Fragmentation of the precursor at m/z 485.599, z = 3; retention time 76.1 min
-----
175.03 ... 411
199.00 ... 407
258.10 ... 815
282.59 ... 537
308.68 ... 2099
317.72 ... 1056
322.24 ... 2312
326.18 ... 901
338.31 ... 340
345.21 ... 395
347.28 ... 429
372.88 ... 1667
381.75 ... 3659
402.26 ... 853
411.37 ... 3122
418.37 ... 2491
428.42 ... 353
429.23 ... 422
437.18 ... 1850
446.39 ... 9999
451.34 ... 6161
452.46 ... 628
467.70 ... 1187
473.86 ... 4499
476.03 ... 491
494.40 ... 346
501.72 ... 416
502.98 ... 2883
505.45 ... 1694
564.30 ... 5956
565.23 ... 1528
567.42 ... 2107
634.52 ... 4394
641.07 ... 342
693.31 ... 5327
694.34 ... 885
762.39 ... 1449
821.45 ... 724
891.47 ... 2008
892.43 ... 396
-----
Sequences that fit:
1) (+304.21)-LSEQELEFR (very strong)
PTMs: a TMTpro tag on the N-terminus | Formula: C58[13C]7H104N14[15N]2O21 | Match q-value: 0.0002 | Organism: Mus musculus | Observed mass: 1453.775 Da
Fragment assignments: y1 (175.03); y4(2+) (282.59); y2 (322.24); y5-H2O(2+) (338.31); y5(2+) (347.28); b4-H2O(2+) (372.88); b4(2+) (381.75); y6-H2O(2+) (402.26); y6(2+) (411.37); b1 (418.37); b5(2+) (446.39); y3 (451.34); y3 isotope (452.46); y7(2+) (476.03); b6(2+) (502.98); b2 (505.45); y4 (564.30); y4 isotope (565.23); b7(2+) (567.42); b3 (634.52); b8(2+) (641.07); y5 (693.31); y5 isotope (694.34); b4 (762.39); y6 (821.45); b5 (891.47); b5 isotope (892.43)

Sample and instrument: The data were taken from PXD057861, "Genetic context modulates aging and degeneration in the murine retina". In terms of species, the sample is from Mus musculus. Sample conditions: material: retina; mixed conditions: nine mouse strains at 4, 12 and 18 months, both sexes, plus pooled carrier channel. Digestion enzyme: trypsin. Setup: Orbitrap Eclipse, CID. Low-resolution MS/MS; allow 0.5 m/z on fragment masses.